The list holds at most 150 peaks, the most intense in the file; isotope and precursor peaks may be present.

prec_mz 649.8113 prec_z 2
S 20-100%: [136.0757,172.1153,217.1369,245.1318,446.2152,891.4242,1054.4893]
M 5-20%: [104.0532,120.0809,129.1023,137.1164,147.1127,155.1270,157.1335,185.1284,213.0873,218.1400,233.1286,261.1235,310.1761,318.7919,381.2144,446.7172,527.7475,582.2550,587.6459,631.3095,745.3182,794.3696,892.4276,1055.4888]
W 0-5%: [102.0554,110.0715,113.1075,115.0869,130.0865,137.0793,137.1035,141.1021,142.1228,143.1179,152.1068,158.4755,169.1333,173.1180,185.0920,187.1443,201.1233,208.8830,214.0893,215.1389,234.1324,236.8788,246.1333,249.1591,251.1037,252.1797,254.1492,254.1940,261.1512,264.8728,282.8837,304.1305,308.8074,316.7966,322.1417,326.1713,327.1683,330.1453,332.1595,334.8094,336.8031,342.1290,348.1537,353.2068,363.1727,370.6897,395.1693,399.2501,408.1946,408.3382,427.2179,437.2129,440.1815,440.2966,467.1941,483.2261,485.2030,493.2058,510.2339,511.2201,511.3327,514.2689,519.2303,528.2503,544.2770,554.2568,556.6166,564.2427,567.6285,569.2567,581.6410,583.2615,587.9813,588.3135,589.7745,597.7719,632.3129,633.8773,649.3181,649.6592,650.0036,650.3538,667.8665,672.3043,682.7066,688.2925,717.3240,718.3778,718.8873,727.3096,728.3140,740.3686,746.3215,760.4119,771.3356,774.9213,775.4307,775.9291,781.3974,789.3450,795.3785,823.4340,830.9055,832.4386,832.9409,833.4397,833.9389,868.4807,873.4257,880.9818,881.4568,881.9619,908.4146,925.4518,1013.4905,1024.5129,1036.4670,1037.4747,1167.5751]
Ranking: {"MIYPYSYAYK": "firm, 99%"}
Mods: none
Chemical formula: C64H87N11O16S
Calculated mass: 1297.6053 Da
Mass error: +2.1 ppm
Explained intensity: 67%
Neutral mass: 1297.608 Da
Order not shown by the fragments: none
Assignments: a2 217.1369, y7 891.4242, Imm-Y 136.0757, b2 245.1318, y7 2+ 446.2152, y8 1054.4893, y7 iso1 892.4276, int YP-CO 233.1286, Imm-M 104.0532, y6 794.3696, y8 iso1 1055.4888, y7 2+ iso1 446.7172, y5 631.3095, int YP 261.1235, y1 147.1127, y8 2+ 527.7475, a2 iso1 218.1400, y1-H2O 129.1023, int PYSYAY 745.3182, int PYSYA 582.2550, y3 381.2144, y2 310.1761, y4 544.2770, int PYS 348.1537, y6 iso1 795.3785, y8 2+ iso1 528.2503, b2 iso1 246.1333, y1-NH3 130.0865, b3 408.1946, int PYS-H2O 330.1453, int YPYS 511.2201, y5 iso1 632.3129, Imm-Y iso1 137.0793, int PYSYA iso1 583.2615, int YSYA 485.2030, int SYA 322.1417, y8-NH3 2+ 519.2303, int PYSYAY iso1 746.3215, y7-H2O 2+ 437.2129, int YP-CO iso1 234.1324, y9 1167.5751, int YS 251.1037, int SYA-H2O 304.1305

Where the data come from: The sample analysed here came from Homo sapiens. These are HCD spectra.